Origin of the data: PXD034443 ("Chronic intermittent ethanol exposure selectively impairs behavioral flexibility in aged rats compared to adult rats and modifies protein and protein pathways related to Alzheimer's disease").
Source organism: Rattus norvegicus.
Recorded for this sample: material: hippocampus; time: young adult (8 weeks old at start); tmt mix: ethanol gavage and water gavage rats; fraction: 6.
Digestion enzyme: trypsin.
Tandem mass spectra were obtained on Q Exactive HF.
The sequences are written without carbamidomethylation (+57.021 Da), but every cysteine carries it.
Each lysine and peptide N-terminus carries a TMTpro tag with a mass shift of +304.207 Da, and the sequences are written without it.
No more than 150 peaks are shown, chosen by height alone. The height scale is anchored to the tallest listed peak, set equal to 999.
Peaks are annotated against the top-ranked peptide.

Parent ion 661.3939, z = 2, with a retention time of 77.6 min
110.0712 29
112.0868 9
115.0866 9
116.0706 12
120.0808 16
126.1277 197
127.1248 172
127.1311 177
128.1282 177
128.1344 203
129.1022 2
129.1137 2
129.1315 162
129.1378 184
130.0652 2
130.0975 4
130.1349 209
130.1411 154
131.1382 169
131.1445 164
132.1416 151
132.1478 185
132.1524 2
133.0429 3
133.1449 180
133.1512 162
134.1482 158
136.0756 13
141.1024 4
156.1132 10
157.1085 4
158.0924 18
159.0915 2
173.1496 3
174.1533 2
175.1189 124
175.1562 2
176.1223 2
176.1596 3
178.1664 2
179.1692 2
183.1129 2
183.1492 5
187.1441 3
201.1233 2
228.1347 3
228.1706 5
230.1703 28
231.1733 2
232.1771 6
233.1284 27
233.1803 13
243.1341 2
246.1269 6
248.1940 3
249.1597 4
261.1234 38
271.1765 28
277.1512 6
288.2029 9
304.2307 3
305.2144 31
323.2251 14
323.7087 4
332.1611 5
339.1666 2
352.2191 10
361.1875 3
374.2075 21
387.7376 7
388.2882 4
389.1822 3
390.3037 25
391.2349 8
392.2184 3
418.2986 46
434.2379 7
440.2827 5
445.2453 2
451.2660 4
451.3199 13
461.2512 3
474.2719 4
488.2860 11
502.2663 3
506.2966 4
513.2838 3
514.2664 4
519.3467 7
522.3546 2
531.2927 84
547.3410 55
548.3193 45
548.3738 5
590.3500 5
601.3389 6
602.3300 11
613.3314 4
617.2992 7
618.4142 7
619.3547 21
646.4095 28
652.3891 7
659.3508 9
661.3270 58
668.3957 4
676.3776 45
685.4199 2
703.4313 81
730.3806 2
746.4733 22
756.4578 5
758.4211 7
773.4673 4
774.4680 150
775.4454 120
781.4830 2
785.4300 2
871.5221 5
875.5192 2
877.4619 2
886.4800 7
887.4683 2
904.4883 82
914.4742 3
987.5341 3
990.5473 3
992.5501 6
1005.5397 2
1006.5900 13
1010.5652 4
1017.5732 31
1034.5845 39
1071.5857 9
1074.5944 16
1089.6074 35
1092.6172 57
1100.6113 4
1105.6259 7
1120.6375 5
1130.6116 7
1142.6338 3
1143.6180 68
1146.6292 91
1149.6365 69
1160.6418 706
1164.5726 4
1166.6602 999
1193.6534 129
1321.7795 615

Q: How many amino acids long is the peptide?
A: Peptide length = 9 residues.

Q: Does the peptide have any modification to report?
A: No modification to report.

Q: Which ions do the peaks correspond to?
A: 175.1189 [y1], 288.2029 [y2], 451.2660 [y3], 548.3193 [y4], 619.3547 [y5], 676.3776 [y6], 775.4454 [y7], 904.4883 [y8], 418.2986 [b1], 547.3410 [b2], 646.4095 [b3], 703.4313 [b4], 774.4680 [b5], 871.5221 [b6], 1034.5845 [b7], 157.1085 [y1-H2O], 158.0924 [y1-NH3], 271.1765 [y2-NH3], 434.2379 [y3-NH3], 531.2927 [y4-NH3], 602.3300 [y5-NH3], 659.3508 [y6-NH3], 758.4211 [y7-NH3], 886.4800 [y8-H2O], 887.4683 [y8-NH3], 685.4199 [b4-H2O], 756.4578 [b5-H2O], 390.3037 [a1], 519.3467 [a2], 618.4142 [a3], 746.4733 [a5], 1006.5900 [a7], 652.3891 [parent-H2O 2+], 1321.7795 [parent], 228.1347 [int. VGA], 332.1611 [int. APY], 374.2075 [int. PYL], 389.1822 [int. GAPY], 445.2453 [int. APYL], 112.0868 [R-NH3 immonium], 129.1137 [R immonium], 136.0756 [Y immonium], 305.2144 [intact tag], 126.1277 [reporter ion], 127.1248 [reporter ion], 127.1311 [reporter ion], 128.1282 [reporter ion], 128.1344 [reporter ion], 129.1315 [reporter ion], 129.1378 [reporter ion], 130.1349 [reporter ion], 130.1411 [reporter ion], 131.1382 [reporter ion], 131.1445 [reporter ion], 132.1416 [reporter ion], 132.1478 [reporter ion], 132.1524 [reporter ion], 133.1449 [reporter ion], 133.1512 [reporter ion], 134.1482 [reporter ion], 176.1223 [y1 iso1]

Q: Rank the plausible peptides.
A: LEVGAPYLR (prob. 99%)

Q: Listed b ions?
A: b1, b2, b3, b4, b5, b6 and b7.

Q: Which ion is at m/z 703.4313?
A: The signal at m/z 703.4313 corresponds to b4, namely the first 4 residues (LEVG), charge 1+.